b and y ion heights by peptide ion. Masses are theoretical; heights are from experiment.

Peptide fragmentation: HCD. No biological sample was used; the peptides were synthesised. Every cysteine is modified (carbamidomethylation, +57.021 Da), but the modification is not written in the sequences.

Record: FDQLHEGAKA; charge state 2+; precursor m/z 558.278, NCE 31
218.150/40 = y2
263.103/44 = b2
289.187/4 = y3
306.659/4 = y6(2+)
346.208/27 = y4
391.161/60 = b3
427.230/35 = y8(2+)
475.251/38 = y5
484.743/61 = y9(2+)
504.245/10 = b4
513.754/34 = b9(2+)
612.310/100 = y6
641.304/26 = b5
725.394/49 = y7
770.347/20 = b6
827.368/16 = b7
853.453/35 = y8
898.405/61 = b8
968.480/31 = y9

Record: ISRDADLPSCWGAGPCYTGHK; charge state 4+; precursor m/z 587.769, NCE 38
147.113/7 = y1
201.123/5 = b2
284.172/6 = y2
329.661/3 = b6(2+)
341.193/8 = y3
357.224/2 = b3
431.697/12 = y7(2+)
442.241/11 = y4
460.208/10 = y8(2+)
472.251/3 = b4
495.727/1 = y9(2+)
524.237/3 = y10(2+)
543.289/2 = b5
605.304/13 = y5
617.277/3 = y11(2+)
658.315/100 = b6
765.335/10 = y6
771.400/31 = b7
789.335/2 = y14(2+)
862.388/9 = y7
919.409/14 = y8
955.484/2 = b9
990.446/4 = y9
1047.468/12 = y10
1233.547/3 = y11

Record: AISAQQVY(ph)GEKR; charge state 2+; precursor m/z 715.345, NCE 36
175.119/57 = y1
185.128/59 = b2
272.160/33 = b3
303.214/50 = y2
343.198/6 = b4
416.192/9 = y6(2+)
432.257/6 = y3
480.221/4 = y7(2+)
489.278/39 = y4
544.250/6 = y8(2+)
579.769/9 = y9(2+)
599.315/2 = b6
623.285/22 = y10(2+)
679.827/2 = y11(2+)
732.308/100 = y5
831.376/96 = y6
941.413/38 = b8
959.435/18 = y7
1087.493/7 = y8
1158.530/24 = y9
1245.562/58 = y10

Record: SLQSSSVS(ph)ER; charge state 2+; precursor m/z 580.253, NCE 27
175.119/11 = y1
201.123/64 = b2
304.162/17 = y2
329.134/2 = y5(2+)
329.182/39 = b3
372.650/4 = y6(2+)
416.214/13 = b4
480.195/37 = y8(2+)
503.246/3 = b5
536.737/5 = y9(2+)
570.228/8 = y4
657.260/23 = y5
744.292/35 = y6
831.324/100 = y7
959.383/13 = y8

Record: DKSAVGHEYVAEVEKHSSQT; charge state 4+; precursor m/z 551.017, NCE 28
120.066/47 = y1
244.129/27 = b2
248.124/13 = y2
348.177/27 = b7(2+)
412.698/20 = b8(2+)
458.230/20 = y8(2+)
494.230/20 = b9(2+)
522.751/27 = y9(2+)
543.764/40 = b10(2+)
558.288/13 = b6
579.283/40 = b11(2+)
600.623/7 = y16(3+)
622.971/7 = b17(3+)
624.302/13 = y17(3+)
643.804/67 = b12(2+)
651.982/27 = b18(3+)
653.313/100 = y18(3+)
687.342/7 = y6
689.336/33 = y12(2+)
693.338/7 = b13(2+)
694.668/20 = b19(3+)
695.347/20 = b7
753.857/20 = y13(2+)
816.385/7 = y7

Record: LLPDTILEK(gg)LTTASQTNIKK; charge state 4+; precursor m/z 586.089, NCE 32
147.113/16 = y1
227.175/56 = b2
275.208/12 = y2
388.292/9 = y3
445.259/11 = y8(2+)
495.783/13 = y9(2+)
540.303/19 = b5
546.306/30 = y10(2+)
602.848/22 = y11(2+)
603.382/20 = y5
705.727/100 = y18(3+)
723.917/24 = y12(2+)
731.441/12 = y6
788.439/30 = y13(2+)
818.473/36 = y7
844.981/45 = y14(2+)
889.510/38 = y8
901.523/19 = y15(2+)
952.047/23 = y16(2+)
990.558/44 = y9
1009.560/31 = y17(2+)
1091.605/36 = y10

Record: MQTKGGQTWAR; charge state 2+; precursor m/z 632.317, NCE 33
175.119/16 = y1
246.156/4 = y2
260.106/46 = b2
361.154/14 = b3
432.235/4 = y3
452.243/20 = y8(2+)
502.767/26 = y9(2+)
533.283/7 = y4
566.797/5 = y10(2+)
661.342/4 = y5
718.363/17 = y6
775.385/100 = y7
903.480/37 = y8
1004.527/65 = y9
1089.515/2 = b10
1132.586/5 = y10

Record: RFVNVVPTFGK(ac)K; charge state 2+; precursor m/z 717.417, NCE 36
147.113/34 = y1
304.177/1 = b2
317.218/42 = y2
358.216/2 = b6(2+)
374.240/43 = y3
403.245/3 = b3
517.288/14 = b4
521.308/29 = y4
616.357/49 = b5
622.356/9 = y5
715.425/100 = b6
719.409/76 = y6
818.477/8 = y7
913.525/23 = b8
1031.588/2 = y9
1060.594/15 = b9
1117.615/51 = b10
1287.721/15 = b11

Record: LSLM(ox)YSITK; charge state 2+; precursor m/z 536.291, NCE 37
147.113/37 = y1
201.123/64 = b2
248.160/79 = y2
314.207/8 = b3
361.245/29 = y3
379.691/6 = y6(2+)
436.233/9 = y7(2+)
448.277/55 = y4
461.243/2 = b4
611.340/100 = y5
758.375/75 = y6
871.459/25 = y7
958.491/48 = y8

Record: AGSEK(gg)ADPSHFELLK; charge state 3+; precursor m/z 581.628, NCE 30
129.066/10 = b2
147.113/21 = y1
216.098/6 = b3
260.197/7 = y2
345.140/2 = b4
373.281/5 = y3
387.175/1 = b7(2+)
393.729/17 = y6(2+)
437.245/7 = y7(2+)
485.771/100 = y8(2+)
502.324/4 = y4
543.285/9 = y9(2+)
547.747/2 = b10(2+)
578.803/18 = y10(2+)
587.278/9 = b5
621.281/2 = b11(2+)
649.392/16 = y5
658.315/4 = b6
685.802/8 = b12(2+)
699.872/21 = y11(2+)
742.344/8 = b13(2+)
764.394/6 = y12(2+)
773.342/19 = b7
786.451/11 = y6
798.886/4 = b14(2+)
807.910/14 = y13(2+)
836.420/12 = y14(2+)
873.483/8 = y7
957.427/2 = b9
970.536/17 = y8
1085.563/4 = y9
1156.600/4 = y10

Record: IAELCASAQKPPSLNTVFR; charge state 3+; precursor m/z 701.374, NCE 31
175.119/4 = y1
185.128/35 = b2
314.171/30 = b3
322.187/2 = y2
421.256/2 = y3
427.255/5 = b4
467.261/4 = y8(2+)
515.788/28 = y9(2+)
522.303/2 = y4
579.835/6 = y10(2+)
587.286/1 = b5
636.346/3 = y5
679.383/3 = y12(2+)
722.899/11 = y13(2+)
749.430/3 = y6
758.418/15 = y14(2+)
836.462/2 = y7
838.433/27 = y15(2+)
894.975/15 = y16(2+)
933.515/13 = y8
959.496/17 = y17(2+)
995.015/20 = y18(2+)
1030.568/100 = y9
1158.663/9 = y10
1286.722/3 = y11
1357.759/2 = y12
1444.791/1 = y13